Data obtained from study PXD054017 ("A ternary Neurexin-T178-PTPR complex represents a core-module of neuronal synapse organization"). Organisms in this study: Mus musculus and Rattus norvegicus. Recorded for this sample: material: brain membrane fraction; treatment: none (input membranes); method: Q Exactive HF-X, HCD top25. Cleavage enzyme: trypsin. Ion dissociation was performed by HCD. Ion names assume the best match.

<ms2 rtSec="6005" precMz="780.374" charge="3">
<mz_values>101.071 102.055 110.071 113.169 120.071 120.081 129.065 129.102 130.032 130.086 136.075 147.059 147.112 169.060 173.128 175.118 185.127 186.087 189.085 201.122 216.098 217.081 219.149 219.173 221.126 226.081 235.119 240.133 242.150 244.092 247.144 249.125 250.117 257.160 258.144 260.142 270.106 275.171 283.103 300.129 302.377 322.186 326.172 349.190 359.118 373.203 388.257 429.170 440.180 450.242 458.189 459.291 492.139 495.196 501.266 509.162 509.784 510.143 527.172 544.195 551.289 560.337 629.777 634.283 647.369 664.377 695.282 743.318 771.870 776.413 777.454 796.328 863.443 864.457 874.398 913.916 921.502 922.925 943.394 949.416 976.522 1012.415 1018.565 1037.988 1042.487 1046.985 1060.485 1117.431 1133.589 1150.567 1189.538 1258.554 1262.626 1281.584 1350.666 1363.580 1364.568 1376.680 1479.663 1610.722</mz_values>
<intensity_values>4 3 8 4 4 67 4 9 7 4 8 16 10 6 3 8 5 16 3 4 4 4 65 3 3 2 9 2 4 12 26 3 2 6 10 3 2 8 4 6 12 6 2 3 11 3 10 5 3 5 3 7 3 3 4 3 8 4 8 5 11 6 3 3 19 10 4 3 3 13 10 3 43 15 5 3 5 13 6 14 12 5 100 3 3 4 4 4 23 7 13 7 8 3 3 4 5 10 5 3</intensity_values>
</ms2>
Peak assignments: 120.081 is imm. F | 219.149 is a(2)+ | 863.443 is y(8)+ | 247.144 is b(2)+ | 647.369 is y(6)+ | 864.457 is y(8)+ isotope | 1189.538 is b(10)+ | 776.413 is y(7)+ | 922.925 is y(16)++ | 976.522 is y(9)+ | 147.112 is y(1)+ | 388.257 is y(3)+ | 258.144 is y(2)-NH3+ | 235.119 is internal PH | 129.102 is y(1)-H2O+ | 275.171 is y(2)+ | 110.071 is imm. H | 459.291 is y(4)+ | 1150.567 is y(10)+ | 257.160 is y(2)-H2O+ | 560.337 is y(5)+ | 874.398 is y(15)++ | 1364.568 is b(11)+ isotope | 185.127 is internal AL | 101.071 is imm. Q | 130.086 is y(1)-NH3+ | 695.282 is internal PHMEAE | 1046.985 is y(18)++ | 1363.580 is b(11)+ | 217.081 is internal SE | 242.150 is internal LQ | 201.122 is internal LS | 1060.485 is b(9)+ | 1610.722 is y(14)+ | 102.055 is imm. E | 1037.988 is y(18)-H2O++ | 249.125 is internal FT | 221.126 is internal FT-CO | 1350.666 is y(12)+ | 189.085 is internal ST | 173.128 is internal LS-CO | 495.196 is internal PHME | 913.916 is y(16)-H2O++ | 1042.487 is b(9)-H2O+ | 373.203 is internal STAL
Candidate: FVFTPHMEAEC[+71.0371]LSESTALQK (prob. 0.90)
Calculated monoisotopic mass: 2338.0974 Da
Explained intensity: 52%
Bond coverage: 16 of 19
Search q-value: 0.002
Protein: Fatty acid synthase (Fasn, P19096)
Residues: 1118-1137
Protein's organism: Mus musculus